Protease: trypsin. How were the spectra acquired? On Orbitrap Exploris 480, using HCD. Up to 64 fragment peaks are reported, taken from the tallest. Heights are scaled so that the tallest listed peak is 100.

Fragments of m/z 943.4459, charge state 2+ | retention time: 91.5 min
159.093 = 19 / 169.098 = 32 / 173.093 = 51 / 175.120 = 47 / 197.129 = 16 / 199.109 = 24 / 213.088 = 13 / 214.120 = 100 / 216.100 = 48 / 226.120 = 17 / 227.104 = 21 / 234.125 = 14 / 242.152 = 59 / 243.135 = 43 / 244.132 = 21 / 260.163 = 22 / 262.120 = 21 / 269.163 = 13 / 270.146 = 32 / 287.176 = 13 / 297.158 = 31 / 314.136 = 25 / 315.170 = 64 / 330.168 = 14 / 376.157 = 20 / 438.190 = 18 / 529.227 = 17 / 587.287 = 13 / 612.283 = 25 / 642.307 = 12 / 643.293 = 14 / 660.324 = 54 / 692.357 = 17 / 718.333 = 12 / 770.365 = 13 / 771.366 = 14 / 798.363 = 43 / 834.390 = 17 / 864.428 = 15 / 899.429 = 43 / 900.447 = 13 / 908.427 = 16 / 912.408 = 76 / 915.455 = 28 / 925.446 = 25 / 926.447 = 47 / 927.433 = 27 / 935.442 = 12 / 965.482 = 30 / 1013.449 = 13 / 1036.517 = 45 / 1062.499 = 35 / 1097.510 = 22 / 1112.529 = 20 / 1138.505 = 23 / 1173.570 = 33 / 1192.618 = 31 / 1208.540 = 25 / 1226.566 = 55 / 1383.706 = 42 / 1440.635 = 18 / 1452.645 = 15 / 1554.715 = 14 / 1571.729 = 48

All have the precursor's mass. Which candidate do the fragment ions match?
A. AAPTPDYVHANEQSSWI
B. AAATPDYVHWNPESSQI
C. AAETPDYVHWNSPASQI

Choice B (AAATPDYVHWNPESSQI).

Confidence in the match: 0.99
Matched peaks:
* 159.093 = W immonium
* 214.120 = b3
* 226.120 = AAT-H2O internal
* 242.152 = y2-H2O
* 243.135 = y2-NH3
* 244.132 = AAT internal
* 260.163 = y2
* 270.146 = ATP internal
* 287.176 = a4
* 297.158 = b4-H2O
* 314.136 = TPD internal
* 315.170 = b4
* 330.168 = y3-NH3
* 438.190 = HWN internal
* 529.227 = PESSQ internal
* 612.283 = PDYVH internal
* 642.307 = y6-H2O
* 643.293 = y6-NH3
* 660.324 = y6
* 718.333 = b13-NH3++
* 771.366 = b8-H2O
* 798.363 = PDYVHW internal
* 908.427 = b9-H2O
* 926.447 = b9
* 1097.510 = y9
* 1112.529 = b10
* 1226.566 = b11
* 1554.715 = y13-NH3
* 1571.729 = y13